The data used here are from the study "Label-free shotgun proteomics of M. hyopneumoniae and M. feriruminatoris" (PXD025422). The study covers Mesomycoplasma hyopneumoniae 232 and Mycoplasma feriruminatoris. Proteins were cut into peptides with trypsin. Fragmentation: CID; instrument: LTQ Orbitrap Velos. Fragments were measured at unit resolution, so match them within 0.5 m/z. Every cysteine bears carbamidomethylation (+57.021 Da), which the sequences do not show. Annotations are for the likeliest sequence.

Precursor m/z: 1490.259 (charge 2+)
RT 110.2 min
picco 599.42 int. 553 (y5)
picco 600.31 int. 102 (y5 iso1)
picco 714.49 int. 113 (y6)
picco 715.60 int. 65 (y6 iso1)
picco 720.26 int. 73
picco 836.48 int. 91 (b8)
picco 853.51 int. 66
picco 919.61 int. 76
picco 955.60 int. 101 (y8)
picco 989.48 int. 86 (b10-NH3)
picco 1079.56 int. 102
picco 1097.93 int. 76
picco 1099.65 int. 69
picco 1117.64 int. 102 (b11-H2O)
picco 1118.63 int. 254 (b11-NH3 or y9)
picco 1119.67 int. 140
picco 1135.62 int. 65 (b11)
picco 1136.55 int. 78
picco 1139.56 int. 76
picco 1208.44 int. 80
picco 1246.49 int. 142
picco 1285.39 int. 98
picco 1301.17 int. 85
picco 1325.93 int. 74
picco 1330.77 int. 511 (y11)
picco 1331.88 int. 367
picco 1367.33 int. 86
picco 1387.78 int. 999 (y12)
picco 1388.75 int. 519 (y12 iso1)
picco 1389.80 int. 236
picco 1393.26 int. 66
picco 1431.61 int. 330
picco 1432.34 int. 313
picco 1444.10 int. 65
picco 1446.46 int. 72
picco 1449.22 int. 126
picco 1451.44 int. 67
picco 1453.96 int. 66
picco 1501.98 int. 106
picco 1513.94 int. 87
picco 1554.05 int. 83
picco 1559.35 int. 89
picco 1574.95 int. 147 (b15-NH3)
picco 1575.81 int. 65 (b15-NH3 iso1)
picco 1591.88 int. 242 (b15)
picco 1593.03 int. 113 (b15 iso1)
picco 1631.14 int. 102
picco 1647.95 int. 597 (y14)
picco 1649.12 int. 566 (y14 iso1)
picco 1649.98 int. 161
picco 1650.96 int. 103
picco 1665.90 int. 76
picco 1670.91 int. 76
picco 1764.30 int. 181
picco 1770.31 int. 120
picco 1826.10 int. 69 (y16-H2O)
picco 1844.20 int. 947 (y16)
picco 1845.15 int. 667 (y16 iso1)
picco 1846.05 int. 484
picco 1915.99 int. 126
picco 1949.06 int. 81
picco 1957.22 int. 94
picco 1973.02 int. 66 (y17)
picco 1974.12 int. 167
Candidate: ASLSLYNSLGEPVFLGPDYQLDPVLDR via the M+1 peak (0.85)
Modifications: none; Calculated mass: 2977.5073 Da; Matched intensity: 58%; Bond coverage: 9 of 26